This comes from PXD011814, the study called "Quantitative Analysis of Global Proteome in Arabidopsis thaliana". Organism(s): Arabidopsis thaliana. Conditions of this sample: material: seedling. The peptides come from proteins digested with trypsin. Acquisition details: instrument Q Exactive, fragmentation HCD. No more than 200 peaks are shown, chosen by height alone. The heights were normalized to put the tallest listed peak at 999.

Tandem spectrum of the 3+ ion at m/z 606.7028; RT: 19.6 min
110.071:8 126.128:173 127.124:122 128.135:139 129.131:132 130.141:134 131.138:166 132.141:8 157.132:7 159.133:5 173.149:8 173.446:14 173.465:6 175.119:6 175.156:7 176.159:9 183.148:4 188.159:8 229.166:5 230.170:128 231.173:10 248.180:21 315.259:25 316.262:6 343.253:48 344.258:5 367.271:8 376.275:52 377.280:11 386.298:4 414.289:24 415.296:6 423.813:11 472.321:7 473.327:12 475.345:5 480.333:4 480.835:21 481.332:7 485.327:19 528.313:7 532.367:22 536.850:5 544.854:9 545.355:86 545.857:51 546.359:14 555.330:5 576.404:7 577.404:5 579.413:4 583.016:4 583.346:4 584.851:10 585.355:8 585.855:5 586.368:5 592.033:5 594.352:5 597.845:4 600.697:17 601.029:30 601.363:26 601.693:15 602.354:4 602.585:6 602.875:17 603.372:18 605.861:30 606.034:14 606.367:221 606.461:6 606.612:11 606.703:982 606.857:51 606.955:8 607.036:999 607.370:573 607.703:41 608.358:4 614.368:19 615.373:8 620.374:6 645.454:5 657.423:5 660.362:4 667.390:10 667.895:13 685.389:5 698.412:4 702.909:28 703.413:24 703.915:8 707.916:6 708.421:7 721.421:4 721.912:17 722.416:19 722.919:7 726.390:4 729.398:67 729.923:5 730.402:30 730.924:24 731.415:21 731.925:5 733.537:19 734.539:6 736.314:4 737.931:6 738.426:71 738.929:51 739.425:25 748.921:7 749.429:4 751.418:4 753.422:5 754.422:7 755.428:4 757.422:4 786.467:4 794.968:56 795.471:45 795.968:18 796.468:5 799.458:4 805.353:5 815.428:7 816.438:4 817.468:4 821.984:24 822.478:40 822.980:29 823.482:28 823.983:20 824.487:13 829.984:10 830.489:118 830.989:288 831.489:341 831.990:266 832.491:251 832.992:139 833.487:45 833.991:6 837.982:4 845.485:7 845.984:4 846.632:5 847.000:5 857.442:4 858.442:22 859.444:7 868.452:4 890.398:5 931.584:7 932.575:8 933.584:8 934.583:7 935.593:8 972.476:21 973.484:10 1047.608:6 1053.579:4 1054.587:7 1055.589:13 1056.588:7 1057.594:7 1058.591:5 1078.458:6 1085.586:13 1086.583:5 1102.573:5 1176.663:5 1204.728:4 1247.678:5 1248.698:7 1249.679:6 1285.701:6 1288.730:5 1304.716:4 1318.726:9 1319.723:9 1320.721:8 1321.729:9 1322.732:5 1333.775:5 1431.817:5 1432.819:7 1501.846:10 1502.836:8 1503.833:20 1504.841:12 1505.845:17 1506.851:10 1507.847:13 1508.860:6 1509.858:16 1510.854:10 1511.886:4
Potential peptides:
* (tmt)-LAAEDENIK(tmt)K(tmt) 99%
Modifications: a TMT 6/10/11-plex tag on the N-terminus, a TMT 6/10/11-plex tag on K9 and a TMT 6/10/11-plex tag on K10
Chemical formula: C72[13C]12H143N16[15N]3O24
Calculated mass: 1817.0867 Da
Mass error: -0.1 ppm
Explained intensity: 62%
Bonds covered: 9 of 9
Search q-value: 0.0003
Order taken from the database: none
Peak identities:
  376.28 y1
  733.54 y2
  367.27 y2(2+)
  846.63 y3
  423.81 y3(2+)
  480.84 y4(2+)
  545.36 y5(2+)
  1204.73 y6
  602.88 y6(2+)
  1333.78 y7
  667.39 y7(2+)
  702.91 y8(2+)
  738.43 y9(2+)
  343.25 b1
  414.29 b2
  485.33 b3
  614.37 b4
  729.40 b5
  858.44 b6
  972.48 b7
  721.91 b9(2+)
  472.32 y4-NH3(2+)
  536.85 y5-NH3(2+)
  594.35 y6-NH3(2+)
  729.92 y9-NH3(2+)
  315.26 a1
  386.30 a2
  600.70 prec-H2O(3+)
  601.03 prec-NH3(3+)
  606.70 prec(3+)
  230.17 tag ion
  126.13 reporter
  127.12 reporter
  128.14 reporter
  129.13 reporter
  130.14 reporter
  131.14 reporter
  132.14 reporter 13C
  231.17 tag ion 13C
  316.26 a1 13C
  344.26 b1 13C
  377.28 y1 13C
  415.30 b2 13C
  481.33 y4(2+) 13C
  545.86 y5(2+) 13C
  546.36 y5(2+) 13C2
  601.36 prec-NH3(3+) 13C
  601.69 prec-NH3(3+) 13C2
  603.37 y6(2+) 13C
  607.04 prec(3+) 13C
  607.37 prec(3+) 13C2
  607.70 prec(3+) 13C3
  615.37 b4 13C
  667.90 y7(2+) 13C
  703.41 y8(2+) 13C
  703.92 y8(2+) 13C2
  722.42 b9(2+) 13C
  722.92 b9(2+) 13C2
  730.40 b5 13C
  734.54 y2 13C
  738.93 y9(2+) 13C
  739.43 y9(2+) 13C2
  859.44 b6 13C
  973.48 b7 13C